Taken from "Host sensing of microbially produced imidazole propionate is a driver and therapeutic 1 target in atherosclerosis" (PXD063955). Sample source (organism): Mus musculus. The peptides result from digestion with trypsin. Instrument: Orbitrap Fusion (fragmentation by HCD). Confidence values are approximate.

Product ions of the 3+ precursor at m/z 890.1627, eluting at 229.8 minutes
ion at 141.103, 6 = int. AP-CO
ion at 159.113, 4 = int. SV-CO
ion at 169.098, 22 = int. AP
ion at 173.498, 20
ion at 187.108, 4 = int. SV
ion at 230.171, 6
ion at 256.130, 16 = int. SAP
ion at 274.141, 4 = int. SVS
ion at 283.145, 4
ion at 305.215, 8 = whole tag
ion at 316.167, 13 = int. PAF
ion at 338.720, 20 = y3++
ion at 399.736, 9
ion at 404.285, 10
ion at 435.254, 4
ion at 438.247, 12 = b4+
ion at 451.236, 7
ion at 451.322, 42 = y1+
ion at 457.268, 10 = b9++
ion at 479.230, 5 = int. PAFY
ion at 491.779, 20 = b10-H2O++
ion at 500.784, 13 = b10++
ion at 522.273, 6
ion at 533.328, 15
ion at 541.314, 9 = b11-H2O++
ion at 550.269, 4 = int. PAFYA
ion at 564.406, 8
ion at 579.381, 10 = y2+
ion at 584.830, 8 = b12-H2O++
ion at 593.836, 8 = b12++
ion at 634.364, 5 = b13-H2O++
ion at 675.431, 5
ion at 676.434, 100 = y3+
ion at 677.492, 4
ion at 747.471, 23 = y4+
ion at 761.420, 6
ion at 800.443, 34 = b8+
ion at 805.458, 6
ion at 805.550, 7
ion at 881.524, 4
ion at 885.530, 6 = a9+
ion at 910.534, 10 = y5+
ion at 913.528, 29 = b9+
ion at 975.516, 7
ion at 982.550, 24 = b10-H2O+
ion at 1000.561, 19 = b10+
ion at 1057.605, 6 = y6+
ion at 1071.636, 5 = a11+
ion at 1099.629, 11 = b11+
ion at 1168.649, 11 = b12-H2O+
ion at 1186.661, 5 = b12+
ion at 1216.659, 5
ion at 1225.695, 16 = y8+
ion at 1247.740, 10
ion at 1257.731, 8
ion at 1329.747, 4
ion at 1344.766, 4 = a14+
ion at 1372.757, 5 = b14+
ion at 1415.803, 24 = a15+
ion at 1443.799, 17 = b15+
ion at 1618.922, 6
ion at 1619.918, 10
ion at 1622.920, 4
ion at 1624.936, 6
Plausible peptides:
1. [Acetyl]-AAPRPPPAISVSVSAPAFYAPQK[TMTpro] (firm, 99%)
PTMs: acetylation on the N-terminus and a TMTpro tag on K23
Share of listed intensity explained: 77%
Bonds covered: 14 of 22
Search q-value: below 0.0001
From protein: Zyxin (Zyx, Q62523)
Position in protein: 2-24
Taxon: Mus musculus
Neutral mass: 2667.466 Da
Residues the ladder does not order: A1-R4, P5-A8, V13-S14, P16-A17